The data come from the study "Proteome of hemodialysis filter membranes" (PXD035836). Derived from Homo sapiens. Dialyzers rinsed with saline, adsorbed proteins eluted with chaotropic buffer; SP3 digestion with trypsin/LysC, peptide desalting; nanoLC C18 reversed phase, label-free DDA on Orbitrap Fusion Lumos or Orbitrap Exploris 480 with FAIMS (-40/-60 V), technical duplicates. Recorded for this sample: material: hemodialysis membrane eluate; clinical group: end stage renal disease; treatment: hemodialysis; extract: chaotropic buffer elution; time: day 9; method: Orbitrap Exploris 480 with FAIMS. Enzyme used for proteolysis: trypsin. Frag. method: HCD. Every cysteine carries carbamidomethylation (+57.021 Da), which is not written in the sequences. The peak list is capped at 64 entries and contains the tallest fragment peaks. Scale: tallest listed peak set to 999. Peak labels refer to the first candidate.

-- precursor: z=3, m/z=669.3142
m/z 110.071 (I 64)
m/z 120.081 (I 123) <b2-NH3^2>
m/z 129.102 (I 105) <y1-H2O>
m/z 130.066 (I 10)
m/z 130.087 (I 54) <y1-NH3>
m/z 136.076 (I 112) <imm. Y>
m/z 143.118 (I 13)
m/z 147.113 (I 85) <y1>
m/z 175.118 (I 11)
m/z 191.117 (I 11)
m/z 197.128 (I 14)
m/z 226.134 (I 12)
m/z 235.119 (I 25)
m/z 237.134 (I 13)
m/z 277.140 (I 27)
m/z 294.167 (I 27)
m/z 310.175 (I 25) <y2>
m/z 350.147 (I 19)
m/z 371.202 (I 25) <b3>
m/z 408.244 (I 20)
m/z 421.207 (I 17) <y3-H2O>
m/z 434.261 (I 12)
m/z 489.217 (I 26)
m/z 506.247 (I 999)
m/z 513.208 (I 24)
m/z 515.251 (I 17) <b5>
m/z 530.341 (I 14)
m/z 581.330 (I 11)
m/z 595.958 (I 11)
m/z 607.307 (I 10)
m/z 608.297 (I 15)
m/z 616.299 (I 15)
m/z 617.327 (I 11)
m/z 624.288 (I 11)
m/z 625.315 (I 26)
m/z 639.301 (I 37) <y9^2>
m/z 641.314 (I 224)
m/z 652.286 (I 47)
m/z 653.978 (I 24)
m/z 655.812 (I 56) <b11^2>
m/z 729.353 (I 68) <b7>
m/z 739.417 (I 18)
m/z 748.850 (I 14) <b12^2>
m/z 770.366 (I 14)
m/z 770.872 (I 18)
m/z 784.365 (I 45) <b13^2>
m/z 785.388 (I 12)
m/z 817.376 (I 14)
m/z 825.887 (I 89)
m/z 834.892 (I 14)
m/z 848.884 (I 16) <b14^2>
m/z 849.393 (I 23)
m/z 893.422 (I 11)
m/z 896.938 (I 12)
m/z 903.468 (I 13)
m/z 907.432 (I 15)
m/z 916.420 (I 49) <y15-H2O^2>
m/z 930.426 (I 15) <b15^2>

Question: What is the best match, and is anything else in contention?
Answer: RVDGSVDFYRDWAT(fo)YK
P(correct): 90%
Runners-up: -

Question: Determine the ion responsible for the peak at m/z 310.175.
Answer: Assignment for m/z 310.175: y2, i.e. the last 2 residues (YK), charge 1+.

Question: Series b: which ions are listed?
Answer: b3, b5, b7, b11, b12, b13, b14 and b15.

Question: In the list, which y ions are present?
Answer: y1, y2 and y9.